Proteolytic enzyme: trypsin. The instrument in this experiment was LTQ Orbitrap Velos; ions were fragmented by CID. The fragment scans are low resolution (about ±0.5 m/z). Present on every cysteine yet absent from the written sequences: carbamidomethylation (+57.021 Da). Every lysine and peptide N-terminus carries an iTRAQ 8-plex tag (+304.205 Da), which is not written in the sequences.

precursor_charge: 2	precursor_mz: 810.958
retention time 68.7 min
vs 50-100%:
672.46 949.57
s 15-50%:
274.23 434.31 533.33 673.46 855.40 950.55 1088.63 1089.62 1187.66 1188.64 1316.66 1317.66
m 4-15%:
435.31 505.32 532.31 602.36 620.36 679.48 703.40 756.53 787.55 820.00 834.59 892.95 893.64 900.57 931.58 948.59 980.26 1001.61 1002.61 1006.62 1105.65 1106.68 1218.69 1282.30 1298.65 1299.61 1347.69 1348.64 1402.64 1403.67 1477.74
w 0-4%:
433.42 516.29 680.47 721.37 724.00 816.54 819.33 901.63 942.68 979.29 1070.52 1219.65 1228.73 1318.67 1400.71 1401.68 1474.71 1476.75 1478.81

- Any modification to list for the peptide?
  Negative.

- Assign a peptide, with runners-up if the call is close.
  EVSTLDGVLEVR - 99%

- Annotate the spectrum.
  y2 +VR (274.23); y4 +LE (516.29); y6 +GV (672.46); y7 +D (787.55); y8 +L (900.57); y9 +T (1001.61); y10 +S (1088.63); y11 +V (1187.66); b1 +E (434.31); b2 +V (533.33); b3 +S (620.36); b4 +T (721.37); b5 +L (834.59); b6 +D (949.57); b7 +G (1006.62); b8 +V (1105.65); b9 +L (1218.69); b10 +E (1347.69); b3-H2O (602.36); b4-H2O (703.40); b5-H2O (816.54); b6-H2O (931.58); a2 (505.32); b1 isotope (435.31); y6 isotope (673.46); y8 isotope (901.63); b6 isotope (950.55); y9 isotope (1002.61); y10 isotope (1089.62); b8 isotope (1106.68); y11 isotope (1188.64); b9 isotope (1219.65); b10 isotope (1348.64)

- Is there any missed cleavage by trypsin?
  The peptide contains none.